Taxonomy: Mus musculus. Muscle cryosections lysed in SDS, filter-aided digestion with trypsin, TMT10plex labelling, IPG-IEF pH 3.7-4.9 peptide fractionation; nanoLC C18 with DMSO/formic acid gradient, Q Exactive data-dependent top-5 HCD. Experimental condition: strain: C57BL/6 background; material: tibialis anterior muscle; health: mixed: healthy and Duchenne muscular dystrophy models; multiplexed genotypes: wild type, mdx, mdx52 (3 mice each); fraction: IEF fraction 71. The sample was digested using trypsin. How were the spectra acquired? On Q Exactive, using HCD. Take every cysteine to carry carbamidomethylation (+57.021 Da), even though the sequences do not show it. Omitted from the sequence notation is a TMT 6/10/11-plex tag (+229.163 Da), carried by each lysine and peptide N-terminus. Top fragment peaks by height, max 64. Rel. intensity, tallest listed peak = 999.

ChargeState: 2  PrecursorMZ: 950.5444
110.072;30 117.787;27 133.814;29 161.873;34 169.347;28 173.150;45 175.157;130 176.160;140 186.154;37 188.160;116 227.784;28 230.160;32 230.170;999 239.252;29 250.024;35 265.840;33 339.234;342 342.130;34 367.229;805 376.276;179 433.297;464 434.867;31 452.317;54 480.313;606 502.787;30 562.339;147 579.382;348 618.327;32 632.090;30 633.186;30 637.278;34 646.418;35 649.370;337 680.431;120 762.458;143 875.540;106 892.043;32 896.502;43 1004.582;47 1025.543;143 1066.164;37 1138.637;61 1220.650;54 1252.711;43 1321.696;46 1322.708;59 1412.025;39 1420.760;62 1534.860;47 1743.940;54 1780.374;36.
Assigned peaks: 376.276 = y1 +K, 433.297 = y2 +G, 562.339 = y3 +E, 649.370 = y4 +S, 762.458 = y5 +I, 875.540 = y6 +L, 1004.582 = y7 +E, 1220.650 = y9 +SE, 1321.696 = y10 +T, 1420.760 = y11 +V, 367.229 = b1 +H, 480.313 = b2 +L, 579.382 = b3 +V, 680.431 = b4 +T, 896.502 = b6 +SE, 1025.543 = b7 +E, 1138.637 = b8 +L, 339.234 = a1, 452.317 = a2, 110.072 = imm H, 230.170 = cleaved tag, 1322.708 = y10 iso1
Proposed peptide: HLVTSEELISEGK, 99%
PTMs: only the fixed ones
Elemental formula: C78[13C]8H144N18[15N]2O27
Calculated mass: 1899.0719 Da
Precursor error: +1.2 ppm
Matched intensity: 80%
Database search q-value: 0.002
From protein: ADP-sugar pyrophosphatase (Nudt5, Q9JKX6)
Organism: Mus musculus
Neutral mass: 1899.074 Da
Residues the ladder does not order: S5-E6